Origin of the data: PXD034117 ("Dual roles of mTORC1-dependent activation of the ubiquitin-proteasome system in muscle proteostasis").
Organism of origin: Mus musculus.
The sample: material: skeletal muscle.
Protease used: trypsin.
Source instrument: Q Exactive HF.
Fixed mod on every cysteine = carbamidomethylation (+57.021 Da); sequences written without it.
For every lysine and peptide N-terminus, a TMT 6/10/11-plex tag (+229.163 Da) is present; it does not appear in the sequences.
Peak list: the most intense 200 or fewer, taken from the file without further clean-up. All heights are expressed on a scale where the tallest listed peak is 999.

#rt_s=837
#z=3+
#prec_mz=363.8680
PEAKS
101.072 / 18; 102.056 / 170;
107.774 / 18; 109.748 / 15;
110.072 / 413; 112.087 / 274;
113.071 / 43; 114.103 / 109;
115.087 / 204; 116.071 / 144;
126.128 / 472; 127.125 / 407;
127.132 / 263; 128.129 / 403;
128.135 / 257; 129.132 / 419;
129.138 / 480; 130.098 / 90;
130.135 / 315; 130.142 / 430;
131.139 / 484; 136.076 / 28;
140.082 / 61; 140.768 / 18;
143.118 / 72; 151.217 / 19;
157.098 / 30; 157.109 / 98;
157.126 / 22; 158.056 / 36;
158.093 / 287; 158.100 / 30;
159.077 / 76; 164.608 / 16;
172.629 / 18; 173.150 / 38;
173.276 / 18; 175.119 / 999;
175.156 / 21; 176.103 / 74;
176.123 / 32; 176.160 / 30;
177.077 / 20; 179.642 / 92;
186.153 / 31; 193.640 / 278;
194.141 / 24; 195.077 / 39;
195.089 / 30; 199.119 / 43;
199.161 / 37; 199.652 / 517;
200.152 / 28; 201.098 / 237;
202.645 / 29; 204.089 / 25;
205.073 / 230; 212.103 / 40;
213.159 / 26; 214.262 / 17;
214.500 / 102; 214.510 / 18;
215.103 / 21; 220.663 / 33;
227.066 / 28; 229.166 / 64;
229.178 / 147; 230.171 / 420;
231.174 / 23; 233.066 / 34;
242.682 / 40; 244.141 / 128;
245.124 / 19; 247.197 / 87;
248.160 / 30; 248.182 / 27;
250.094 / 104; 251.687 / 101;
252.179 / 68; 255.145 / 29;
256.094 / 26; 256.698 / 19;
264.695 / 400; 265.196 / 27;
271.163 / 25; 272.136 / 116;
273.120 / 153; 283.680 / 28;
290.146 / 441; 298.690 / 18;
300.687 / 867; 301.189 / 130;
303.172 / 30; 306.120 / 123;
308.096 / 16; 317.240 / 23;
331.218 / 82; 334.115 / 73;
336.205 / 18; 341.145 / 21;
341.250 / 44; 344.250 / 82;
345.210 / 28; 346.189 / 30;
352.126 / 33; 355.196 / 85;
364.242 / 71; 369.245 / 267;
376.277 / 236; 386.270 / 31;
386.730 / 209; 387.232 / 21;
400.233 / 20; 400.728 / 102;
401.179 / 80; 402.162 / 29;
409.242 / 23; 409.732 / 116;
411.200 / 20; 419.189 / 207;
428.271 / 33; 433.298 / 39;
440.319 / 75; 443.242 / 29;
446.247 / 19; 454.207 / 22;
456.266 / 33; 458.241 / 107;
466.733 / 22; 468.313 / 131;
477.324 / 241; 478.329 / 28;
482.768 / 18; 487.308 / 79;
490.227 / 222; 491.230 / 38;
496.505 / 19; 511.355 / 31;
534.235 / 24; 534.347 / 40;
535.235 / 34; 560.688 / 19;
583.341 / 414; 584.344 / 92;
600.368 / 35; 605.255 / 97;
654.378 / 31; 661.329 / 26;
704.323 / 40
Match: RVDAEN(deam)R
Estimated probability: 99%
Runners-up: -
Cleavages seen: 6 of 6; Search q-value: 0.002; Taxon: Mus musculus
Fragment ions:
| m/z | ion |
|---|---|
| 175.119 | y1 |
| 290.146 | y2 |
| 419.189 | y3 |
| 490.227 | y4 |
| 605.255 | y5 |
| 704.323 | y6 |
| 386.270 | b1 |
| 193.640 | b1++ |
| 600.368 | b3 |
| 300.687 | b3++ |
| 336.205 | b4++ |
| 400.728 | b5++ |
| 458.241 | b6++ |
| 157.109 | y1-H2O |
| 158.093 | y1-NH3 |
| 272.136 | y2-H2O |
| 273.120 | y2-NH3 |
| 401.179 | y3-H2O |
| 402.162 | y3-NH3 |
| 468.313 | b2-NH3 |
| 583.341 | b3-NH3 |
| 654.378 | b4-NH3 |
| 102.056 | Imm-E |
| 112.087 | Imm-R-NH3 |
| 230.171 | tag ion |
| 126.128 | tag reporter |
| 127.125 | tag reporter |
| 127.132 | tag reporter |
| 128.129 | tag reporter |
| 128.135 | tag reporter |
| 129.132 | tag reporter |
| 129.138 | tag reporter |
| 130.135 | tag reporter |
| 130.142 | tag reporter |
| 131.139 | tag reporter |
| 176.123 | y1 M+1 |
| 194.141 | b1++ M+1 |
| 231.174 | tag ion M+1 |
| 301.189 | b3++ M+1 |
| 491.230 | y4 M+1 |
| 584.344 | b3-NH3 M+1 |